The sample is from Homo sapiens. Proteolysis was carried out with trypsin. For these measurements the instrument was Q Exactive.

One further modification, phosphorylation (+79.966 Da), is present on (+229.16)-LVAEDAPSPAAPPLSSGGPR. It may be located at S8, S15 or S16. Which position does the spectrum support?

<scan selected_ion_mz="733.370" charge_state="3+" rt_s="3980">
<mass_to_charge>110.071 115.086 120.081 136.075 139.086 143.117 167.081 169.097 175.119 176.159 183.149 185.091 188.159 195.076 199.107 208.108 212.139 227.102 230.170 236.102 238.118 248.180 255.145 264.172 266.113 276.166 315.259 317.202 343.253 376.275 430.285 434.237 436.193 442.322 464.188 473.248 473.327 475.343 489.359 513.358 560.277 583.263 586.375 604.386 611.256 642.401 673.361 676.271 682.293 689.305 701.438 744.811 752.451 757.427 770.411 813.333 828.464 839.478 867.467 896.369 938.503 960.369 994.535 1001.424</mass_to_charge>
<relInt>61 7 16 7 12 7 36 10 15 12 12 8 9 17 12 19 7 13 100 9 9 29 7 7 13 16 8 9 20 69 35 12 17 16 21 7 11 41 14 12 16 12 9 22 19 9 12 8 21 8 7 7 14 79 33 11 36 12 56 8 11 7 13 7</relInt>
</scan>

The modification is assigned to S8: (+229.16)-LVAEDAPS(+79.97)PAAPPLSSGGPR. There is a fit between y_6 at 560.277, y_8 at 770.411 and y_9 at 867.467 and S8, and none between y_6 at 560.277, y_8 at 770.411 and y_9 at 867.467 and S15. There is a fit between y_6 at 560.277, y_8 at 770.411 and y_9 at 867.467 and S8, and none between y_6 at 560.277, y_8 at 770.411 and y_9 at 867.467 and S16.

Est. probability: 0.99
Fragment annotation:
175.12,y_1
473.25,y_5
560.28,y_6
673.36,y_7
770.41,y_8
867.47,y_9
434.24,y_9²⁺
938.50,y_10
343.25,b_1
442.32,b_2
513.36,b_3
642.40,b_4
757.43,b_5
828.46,b_6
255.15,y_2-NH3
994.54,b_8-H3PO4
315.26,a_1
230.17,intact tag